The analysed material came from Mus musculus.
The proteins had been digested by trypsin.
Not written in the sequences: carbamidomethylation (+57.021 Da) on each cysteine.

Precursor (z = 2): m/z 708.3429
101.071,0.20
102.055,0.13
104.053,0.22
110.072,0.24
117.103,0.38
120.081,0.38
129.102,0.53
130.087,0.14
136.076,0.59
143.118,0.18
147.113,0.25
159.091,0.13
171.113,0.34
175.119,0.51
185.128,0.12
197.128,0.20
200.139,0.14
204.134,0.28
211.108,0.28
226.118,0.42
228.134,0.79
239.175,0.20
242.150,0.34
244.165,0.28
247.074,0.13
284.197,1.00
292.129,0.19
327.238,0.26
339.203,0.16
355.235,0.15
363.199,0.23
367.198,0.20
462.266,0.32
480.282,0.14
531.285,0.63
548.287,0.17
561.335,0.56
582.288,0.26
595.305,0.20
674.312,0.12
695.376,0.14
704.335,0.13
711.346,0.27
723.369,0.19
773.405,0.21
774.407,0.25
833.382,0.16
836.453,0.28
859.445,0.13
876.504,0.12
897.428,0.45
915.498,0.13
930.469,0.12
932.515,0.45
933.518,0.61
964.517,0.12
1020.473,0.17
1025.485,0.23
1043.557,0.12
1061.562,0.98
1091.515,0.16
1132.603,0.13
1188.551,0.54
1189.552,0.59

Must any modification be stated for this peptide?
No modification to report.

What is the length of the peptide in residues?
Residues: 10.

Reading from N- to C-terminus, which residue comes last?
That is arginine (R).

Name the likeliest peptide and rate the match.
#1 VQYQWYLMER [almost certain, 99%]

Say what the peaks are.
175.12 = y1 +R, 548.29 = y4 +LME, 711.35 = y5 +Y, 897.43 = y6 +W, 1025.49 = y7 +Q, 1188.55 = y8 +Y, 228.13 = b2 +VQ, 211.11 = b2-NH3, 200.14 = a2, 363.20 = a3, 101.07 = imm(Q), 102.06 = imm(E), 104.05 = imm(M), 136.08 = imm(Y), 159.09 = imm(W), 1189.55 = y8 13C
Probable co-eluting peptide: KTESIDVMDAVGSNIVVSTR (3+, m/z 707.70): 462.27 = y4, 561.34 = y5, 773.41 = b7, 932.52 = y9